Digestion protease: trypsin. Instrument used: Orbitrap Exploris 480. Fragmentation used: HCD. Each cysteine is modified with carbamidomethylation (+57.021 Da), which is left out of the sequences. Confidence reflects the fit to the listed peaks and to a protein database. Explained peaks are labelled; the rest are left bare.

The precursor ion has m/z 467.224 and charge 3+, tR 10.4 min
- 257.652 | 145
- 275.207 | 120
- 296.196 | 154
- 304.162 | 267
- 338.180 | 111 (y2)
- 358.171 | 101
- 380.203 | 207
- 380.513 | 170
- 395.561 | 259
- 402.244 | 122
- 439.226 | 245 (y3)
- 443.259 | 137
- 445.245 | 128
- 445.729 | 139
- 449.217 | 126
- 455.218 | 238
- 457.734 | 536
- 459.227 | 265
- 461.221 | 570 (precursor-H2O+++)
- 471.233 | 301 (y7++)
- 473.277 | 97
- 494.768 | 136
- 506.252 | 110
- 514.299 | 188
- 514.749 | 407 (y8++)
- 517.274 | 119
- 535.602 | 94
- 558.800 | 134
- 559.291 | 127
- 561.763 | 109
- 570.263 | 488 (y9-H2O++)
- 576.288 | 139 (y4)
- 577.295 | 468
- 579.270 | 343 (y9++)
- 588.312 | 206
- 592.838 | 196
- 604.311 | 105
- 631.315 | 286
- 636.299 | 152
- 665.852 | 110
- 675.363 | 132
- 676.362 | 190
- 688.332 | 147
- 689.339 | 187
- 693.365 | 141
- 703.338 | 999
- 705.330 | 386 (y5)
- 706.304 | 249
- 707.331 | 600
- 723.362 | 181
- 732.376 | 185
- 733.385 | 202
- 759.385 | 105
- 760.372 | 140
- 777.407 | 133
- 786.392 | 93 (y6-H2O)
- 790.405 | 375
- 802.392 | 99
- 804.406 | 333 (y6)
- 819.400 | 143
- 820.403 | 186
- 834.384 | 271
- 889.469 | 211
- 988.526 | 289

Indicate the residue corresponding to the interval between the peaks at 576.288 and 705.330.
gap=129.042; residue=glutamate (E); residue mass=129.043

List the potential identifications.
EIESHVEHTYR
Conf.: 99%